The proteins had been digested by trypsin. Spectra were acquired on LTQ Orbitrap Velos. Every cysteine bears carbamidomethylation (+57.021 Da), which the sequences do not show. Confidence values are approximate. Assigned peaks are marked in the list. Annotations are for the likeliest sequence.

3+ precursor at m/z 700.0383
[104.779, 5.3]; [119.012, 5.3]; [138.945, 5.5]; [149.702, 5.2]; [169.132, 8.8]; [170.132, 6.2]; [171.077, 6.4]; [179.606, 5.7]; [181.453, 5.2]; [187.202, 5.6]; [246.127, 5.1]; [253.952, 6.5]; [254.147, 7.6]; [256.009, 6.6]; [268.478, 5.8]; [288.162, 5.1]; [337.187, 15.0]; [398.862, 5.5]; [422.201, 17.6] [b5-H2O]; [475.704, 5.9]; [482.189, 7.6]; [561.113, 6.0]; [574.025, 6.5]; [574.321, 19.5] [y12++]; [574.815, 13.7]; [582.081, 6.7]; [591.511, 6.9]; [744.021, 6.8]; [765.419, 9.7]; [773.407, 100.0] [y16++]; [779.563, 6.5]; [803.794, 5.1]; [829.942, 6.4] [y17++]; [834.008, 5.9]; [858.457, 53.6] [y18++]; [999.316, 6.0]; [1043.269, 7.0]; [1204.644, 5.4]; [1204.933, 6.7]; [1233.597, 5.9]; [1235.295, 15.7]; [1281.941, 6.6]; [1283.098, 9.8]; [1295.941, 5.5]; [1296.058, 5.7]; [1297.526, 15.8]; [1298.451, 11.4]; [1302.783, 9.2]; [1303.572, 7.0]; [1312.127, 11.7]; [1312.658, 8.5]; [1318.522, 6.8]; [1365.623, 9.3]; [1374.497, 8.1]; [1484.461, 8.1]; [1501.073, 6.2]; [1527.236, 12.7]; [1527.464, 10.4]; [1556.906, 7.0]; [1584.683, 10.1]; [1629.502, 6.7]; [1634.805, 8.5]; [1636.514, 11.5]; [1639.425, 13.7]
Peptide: EGPVGLP[+15.9949]GIDGRP[+15.9949]GPIGPAGPR
Probability correct: 0.25
Competing matches: EGPVGLP[+15.9949]GIDGRPGPIGPAGP[+15.9949]R (0.05); other (0.70)
Positional isomers that this scan does not fully resolve.